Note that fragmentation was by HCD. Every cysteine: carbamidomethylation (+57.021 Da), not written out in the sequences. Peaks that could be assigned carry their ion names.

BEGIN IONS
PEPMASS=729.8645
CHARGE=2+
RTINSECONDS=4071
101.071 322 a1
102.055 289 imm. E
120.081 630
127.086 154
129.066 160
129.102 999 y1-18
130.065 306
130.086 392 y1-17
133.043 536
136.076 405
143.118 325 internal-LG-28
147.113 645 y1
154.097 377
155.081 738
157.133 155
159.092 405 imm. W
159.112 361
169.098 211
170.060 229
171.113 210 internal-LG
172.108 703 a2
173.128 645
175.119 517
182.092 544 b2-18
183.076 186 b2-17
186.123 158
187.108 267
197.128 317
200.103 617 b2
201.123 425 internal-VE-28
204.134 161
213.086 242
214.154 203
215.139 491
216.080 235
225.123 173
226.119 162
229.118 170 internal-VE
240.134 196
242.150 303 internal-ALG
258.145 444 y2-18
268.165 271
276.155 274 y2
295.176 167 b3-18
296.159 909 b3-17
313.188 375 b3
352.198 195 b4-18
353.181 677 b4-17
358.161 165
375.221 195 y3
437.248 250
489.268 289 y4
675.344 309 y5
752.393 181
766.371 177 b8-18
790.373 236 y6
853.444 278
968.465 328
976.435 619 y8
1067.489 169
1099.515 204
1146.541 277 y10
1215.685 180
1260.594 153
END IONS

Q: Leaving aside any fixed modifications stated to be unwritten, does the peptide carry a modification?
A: The answer is no.

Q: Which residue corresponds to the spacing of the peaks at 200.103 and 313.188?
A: Gap of 113.085 observed, consistent with residue mass 113.084 for leucine or isoleucine (L/I).

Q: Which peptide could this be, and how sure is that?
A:
  QALGLGEDWNVEK	confident